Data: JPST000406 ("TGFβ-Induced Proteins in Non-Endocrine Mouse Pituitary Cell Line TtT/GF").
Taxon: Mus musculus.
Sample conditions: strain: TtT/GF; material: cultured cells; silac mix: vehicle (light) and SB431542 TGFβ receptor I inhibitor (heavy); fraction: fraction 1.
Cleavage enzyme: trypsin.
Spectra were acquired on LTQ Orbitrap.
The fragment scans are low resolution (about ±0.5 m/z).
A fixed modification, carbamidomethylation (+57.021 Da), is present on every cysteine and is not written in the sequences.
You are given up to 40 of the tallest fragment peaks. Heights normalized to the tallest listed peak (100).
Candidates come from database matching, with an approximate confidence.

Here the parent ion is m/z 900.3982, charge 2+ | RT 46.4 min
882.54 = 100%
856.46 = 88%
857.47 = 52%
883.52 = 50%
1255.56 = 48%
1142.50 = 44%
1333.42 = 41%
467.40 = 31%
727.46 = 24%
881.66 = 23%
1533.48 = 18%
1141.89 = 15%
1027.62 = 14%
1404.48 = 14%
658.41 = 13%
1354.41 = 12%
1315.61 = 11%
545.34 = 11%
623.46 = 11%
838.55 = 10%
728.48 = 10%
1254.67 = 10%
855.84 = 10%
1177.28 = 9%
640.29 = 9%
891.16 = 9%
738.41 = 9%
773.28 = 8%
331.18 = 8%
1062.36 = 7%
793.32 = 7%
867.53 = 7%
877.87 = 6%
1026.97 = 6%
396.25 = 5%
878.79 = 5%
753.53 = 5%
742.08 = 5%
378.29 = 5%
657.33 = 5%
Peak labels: 396.25: y3 | 467.40: y4 | 623.46: y6 | 738.41: y7 | 867.53: y8 | 1027.62: y9 | 1142.50: y10 | 1255.56: y11 | 1354.41: y12 | 793.32: y14^2+ | 545.34: b5 | 658.41: b6 | 773.28: b7 | 1062.36: b9 | 1177.28: b10 | 1333.42: b12 | 1404.48: b13 | 1533.48: b14 | 378.29: y3-H2O | 640.29: b6-H2O | 1315.61: b12-H2O | 891.16: p-H2O^2+
Peptide: VDCAVLDCEDGVAENK(+6) (99%)
PTMs: a heavy SILAC label on K16 | Molecular formula: C65[13C]6H116N20O30S2 | Bonds covered: 11 of 15 | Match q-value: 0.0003 | Organism: Mus musculus | Measured neutral mass: 1798.782 Da